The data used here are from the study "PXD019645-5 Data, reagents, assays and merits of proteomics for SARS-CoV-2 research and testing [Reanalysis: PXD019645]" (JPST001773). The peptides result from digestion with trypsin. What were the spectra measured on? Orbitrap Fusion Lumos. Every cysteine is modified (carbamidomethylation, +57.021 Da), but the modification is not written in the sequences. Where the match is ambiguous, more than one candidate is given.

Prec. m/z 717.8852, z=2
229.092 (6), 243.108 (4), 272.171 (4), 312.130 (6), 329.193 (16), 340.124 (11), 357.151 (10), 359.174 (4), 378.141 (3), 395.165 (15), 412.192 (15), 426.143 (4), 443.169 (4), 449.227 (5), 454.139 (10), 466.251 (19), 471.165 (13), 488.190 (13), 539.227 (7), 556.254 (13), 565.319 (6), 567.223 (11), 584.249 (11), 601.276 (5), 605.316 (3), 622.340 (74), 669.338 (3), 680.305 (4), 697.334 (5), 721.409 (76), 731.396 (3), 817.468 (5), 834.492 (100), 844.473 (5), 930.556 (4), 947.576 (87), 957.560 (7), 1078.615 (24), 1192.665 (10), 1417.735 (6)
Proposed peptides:
1) AGNNMLLVGVHGPR (0.99)
Modified residues: none | Precursor error: -0.2 ppm | Backbone bonds with an ion: 10 of 13 | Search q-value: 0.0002 | Observed mass: 1433.756 Da
What each peak is: int. NN = 229.092 | b3 = 243.108 | y2 = 272.171 | y3 = 329.193 | b4-NH3 = 340.124 | b4 = 357.151 | int. NML = 359.174 | y4-NH3 = 449.227 | y4 = 466.251 | b5-NH3 = 471.165 | b5 = 488.190 | y5 = 565.319 | b6-NH3 = 584.249 | b6 = 601.276 | y6-NH3 = 605.316 | y6 = 622.340 | b7-NH3 = 697.334 | y7 = 721.409 | y8-NH3 = 817.468 | y8 = 834.492 | y9-NH3 = 930.556 | y9 = 947.576 | y10 = 1078.615 | y11 = 1192.665